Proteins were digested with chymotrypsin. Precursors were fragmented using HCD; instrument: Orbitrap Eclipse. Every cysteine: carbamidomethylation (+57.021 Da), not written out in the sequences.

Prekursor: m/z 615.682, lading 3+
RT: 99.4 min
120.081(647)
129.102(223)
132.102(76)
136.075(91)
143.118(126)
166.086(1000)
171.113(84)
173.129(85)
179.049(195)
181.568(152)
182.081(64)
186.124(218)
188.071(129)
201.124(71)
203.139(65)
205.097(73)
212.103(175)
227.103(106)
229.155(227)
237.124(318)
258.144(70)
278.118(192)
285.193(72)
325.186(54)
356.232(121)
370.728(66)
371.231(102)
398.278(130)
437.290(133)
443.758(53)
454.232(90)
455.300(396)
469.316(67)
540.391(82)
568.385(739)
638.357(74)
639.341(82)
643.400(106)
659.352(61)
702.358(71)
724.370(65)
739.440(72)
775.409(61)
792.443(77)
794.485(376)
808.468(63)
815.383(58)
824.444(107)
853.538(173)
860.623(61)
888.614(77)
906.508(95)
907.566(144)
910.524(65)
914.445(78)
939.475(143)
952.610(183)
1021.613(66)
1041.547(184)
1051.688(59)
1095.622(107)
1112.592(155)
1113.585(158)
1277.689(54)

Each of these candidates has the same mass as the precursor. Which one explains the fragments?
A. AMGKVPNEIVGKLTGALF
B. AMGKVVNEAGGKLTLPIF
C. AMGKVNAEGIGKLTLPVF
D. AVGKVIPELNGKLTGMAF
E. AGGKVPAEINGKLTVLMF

D fits best. The number of matched b and y ions is 1 for A, 1 for B, 1 for C, 12 for D and 1 for E.

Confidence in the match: 99%
Fragment ions:
| m/z | ion |
|---|---|
| 166.086 | y1 |
| 237.124 | y2 |
| 824.444 | y8 |
| 1277.689 | y12 |
| 639.341 | y12++ |
| 171.113 | b2 |
| 356.232 | b4 |
| 455.300 | b5 |
| 568.385 | b6 |
| 794.485 | b8 |
| 907.566 | b9 |
| 1021.613 | b10 |
| 739.440 | b15++ |
| 437.290 | b5-H2O |
| 143.118 | a2 |
| 540.391 | a6 |
| 186.124 | int GK |
| 227.103 | int PE |
| 285.193 | int VGK |
| 398.278 | int GKVI |
| 454.232 | int PELN |
| 120.081 | imm F |